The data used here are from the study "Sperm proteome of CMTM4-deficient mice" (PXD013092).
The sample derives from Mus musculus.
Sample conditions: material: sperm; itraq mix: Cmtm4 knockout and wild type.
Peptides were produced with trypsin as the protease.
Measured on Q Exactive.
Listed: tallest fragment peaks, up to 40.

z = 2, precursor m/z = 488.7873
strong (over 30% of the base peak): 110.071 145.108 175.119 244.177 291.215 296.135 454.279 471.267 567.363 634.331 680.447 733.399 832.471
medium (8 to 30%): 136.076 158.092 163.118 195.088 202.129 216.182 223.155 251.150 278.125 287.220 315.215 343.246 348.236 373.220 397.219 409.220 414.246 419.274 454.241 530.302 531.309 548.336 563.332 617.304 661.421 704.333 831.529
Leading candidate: (+144.10)-VVYGPAAR (0.99)
Modifications: an iTRAQ 4-plex tag on the N-terminus
Chemical formula: C42[13C]3H73N12[15N]O11
Monoisotopic mass: 975.5624 Da
Precursor mass error: -2.4 ppm
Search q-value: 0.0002
Taxon: Mus musculus
Fragment ions: imm Y 136.08, cleaved tag 145.11, y1-NH3 158.09, y1 175.12, a1 216.18, b1 244.18, b2 343.25, y4-NH3 397.22, y4 414.25, y5-NH3 454.24, y5 471.27, b4 563.33, y6-NH3 617.30, y6 634.33, y7 733.40